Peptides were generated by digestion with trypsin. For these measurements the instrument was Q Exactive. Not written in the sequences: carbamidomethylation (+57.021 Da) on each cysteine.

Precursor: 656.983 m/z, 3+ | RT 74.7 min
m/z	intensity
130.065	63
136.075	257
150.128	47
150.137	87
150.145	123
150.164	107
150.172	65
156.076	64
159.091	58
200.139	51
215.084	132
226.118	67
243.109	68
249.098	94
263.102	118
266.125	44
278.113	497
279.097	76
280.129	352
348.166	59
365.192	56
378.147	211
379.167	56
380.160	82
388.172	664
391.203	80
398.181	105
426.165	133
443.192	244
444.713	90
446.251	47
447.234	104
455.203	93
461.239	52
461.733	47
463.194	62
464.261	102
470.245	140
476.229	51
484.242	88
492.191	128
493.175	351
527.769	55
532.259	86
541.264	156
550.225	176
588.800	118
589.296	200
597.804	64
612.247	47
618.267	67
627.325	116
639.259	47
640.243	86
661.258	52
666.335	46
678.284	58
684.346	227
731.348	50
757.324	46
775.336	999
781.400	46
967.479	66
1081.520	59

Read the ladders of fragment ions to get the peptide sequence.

Charge 3+ and m/z 656.983 put the neutral mass of the precursor at 1967.927 Da.

The y series goes from the C-terminus, and its starting value is water plus a proton (19.018):
y1 156.076: +137.058 = H
y2 243.109: +87.033 = S
y4 463.194: +220.085 = a gap consistent with G + Y
y5 550.225: +87.031 = S
y6 678.284: +128.059 = Q
y7 775.336: +97.052 = P
Going from the last y ion to the whole peptide (MH+): 1193.60 = a gap that this step does not resolve

b ions: N-terminus first, starting mass one proton (1.007):
b2 266.125: +265.118 = a gap consistent with H + Q
b3 365.192: +99.067 = V
b4 464.261: +99.069 = V
b5 627.325: +163.064 = Y
b6 684.346: +57.021 = G
b7 781.400: +97.054 = P
b8 967.479: +186.079 = W
b9 1081.520: +114.041 = N

Between the cleavages of b 1081.520 and y 775.336, by the precursor mass: 113.09 = L/I

That gives (265.118 Da)VVYGPWNLPQS(220.085 Da)SH; these steps do not settle the rest. Any L could be I.

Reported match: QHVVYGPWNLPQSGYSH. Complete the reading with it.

Gap 265.118 -> QH (265.117)
Gap 220.085 -> GY (220.085)
The peptide's calculated mass is 1967.928 Da.

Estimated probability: 99%
Explained peaks:
- 136.08: Y immonium
- 156.08: y1
- 159.09: W immonium
- 226.12: PQ internal
- 243.11: y2
- 249.10: b2-NH3
- 266.13: b2
- 348.17: b3-NH3
- 365.19: b3
- 379.17: y7-H2O++
- 388.17: y7++
- 391.20: b7++
- 398.18: PWN internal
- 444.71: y8++
- 446.25: b4-H2O
- 447.23: b4-NH3
- 455.20: GPWN internal
- 463.19: y4
- 464.26: b4
- 484.24: b8++
- 532.26: b9-H2O++
- 541.26: b9++
- 550.23: y5
- 588.80: b10-H2O++
- 589.30: b10-NH3++
- 597.80: b10++
- 627.33: b5
- 661.26: y6-NH3
- 666.34: b6-H2O
- 678.28: y6
- 684.35: b6
- 757.32: y7-H2O
- 775.34: y7
- 781.40: b7
- 967.48: b8
- 1081.52: b9